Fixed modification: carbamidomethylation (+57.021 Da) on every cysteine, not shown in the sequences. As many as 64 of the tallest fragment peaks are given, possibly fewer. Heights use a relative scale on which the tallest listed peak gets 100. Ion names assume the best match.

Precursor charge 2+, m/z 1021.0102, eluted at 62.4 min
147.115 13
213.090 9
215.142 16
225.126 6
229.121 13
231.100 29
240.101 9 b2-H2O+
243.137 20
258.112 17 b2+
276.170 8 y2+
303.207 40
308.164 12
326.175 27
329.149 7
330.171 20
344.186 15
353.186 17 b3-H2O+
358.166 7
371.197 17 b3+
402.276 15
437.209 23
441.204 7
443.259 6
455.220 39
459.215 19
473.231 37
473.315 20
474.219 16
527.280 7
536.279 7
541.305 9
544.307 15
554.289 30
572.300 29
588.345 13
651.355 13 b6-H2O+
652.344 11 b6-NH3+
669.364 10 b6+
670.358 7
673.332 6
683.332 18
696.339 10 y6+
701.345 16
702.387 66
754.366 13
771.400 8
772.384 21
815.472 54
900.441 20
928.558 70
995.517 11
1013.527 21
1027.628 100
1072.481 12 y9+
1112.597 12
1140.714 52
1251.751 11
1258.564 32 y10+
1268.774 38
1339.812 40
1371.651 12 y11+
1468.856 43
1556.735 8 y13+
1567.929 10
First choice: EQLLNAIWNFDYAGETR as its M+1 isotope (prob. 90%)
Mods: none
Elemental formula: C92H134N24O29
Calculated monoisotopic mass: 2038.9749 Da
Bonds covered: 8 of 16
Observed mass: 2040.006 Da (M+1 peak)
Order taken from the database: E1-Q2, N5-A6, N9-D11, Y12-E15, T16-R17
Likely interfering peptide: ELTEVEAQIVLINDAVGVK/2 at m/z 1020.58, with 147.115 y1+ | 243.137 b2+ | 303.207 y3+ | 344.186 b3+ | 402.276 y4+ | 473.231 b4+ | 473.315 y5+ | 572.300 b5+ | 588.345 y6+ | 701.345 b6+ | 702.387 y7+ | 772.384 b7+ | 815.472 y8+ | 900.441 b8+ | 928.558 y9+ | 1013.527 b9+ | 1027.628 y10+ | 1112.597 b10+ | 1140.714 y11+ | 1268.774 y12+ | 1339.812 y13+ | 1468.856 y14+ | 1567.929 y15+

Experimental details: Experimental condition: material: bacterial cells; medium: meat simulation medium; time: exponential growth phase. Digestion: trypsin. Acquisition: HCD on Q Exactive HF-X.